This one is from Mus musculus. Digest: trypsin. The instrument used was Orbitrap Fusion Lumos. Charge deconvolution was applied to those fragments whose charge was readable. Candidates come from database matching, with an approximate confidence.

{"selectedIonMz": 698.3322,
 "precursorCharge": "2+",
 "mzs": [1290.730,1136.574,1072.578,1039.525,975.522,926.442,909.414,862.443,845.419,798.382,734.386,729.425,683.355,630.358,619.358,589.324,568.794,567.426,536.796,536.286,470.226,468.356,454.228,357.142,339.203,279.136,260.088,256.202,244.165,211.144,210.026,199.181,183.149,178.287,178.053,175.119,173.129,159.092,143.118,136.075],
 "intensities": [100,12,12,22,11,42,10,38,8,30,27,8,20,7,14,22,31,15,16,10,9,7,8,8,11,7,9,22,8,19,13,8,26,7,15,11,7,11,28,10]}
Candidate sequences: {"SGDPLQDFTLM[Oxidation]R": "99%"}
Elemental formula: C59H94N16O21S; Theoretical neutral mass: 1394.6500 Da; Precursor mass error: -0.1 ppm; Matched intensity: 50%; Cleavages seen: 7 of 11; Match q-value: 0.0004; Taxon: Mus musculus
Assignments: 175.119 is y1, 260.088 is b3, 339.203 is PLQ internal, 357.142 is b4, 454.228 is DPLQ internal, 470.226 is b5, 536.286 is y4, 536.796 is y9-CH4SO²⁺, 568.794 is y9²⁺, 619.358 is y5-CH4SO, 683.355 is y5, 734.386 is y6-CH4SO, 798.382 is y6, 862.443 is y7-CH4SO, 909.414 is y7-NH3, 926.442 is y7, 975.522 is y8-CH4SO, 1039.525 is y8, 1072.578 is y9-CH4SO, 1136.574 is y9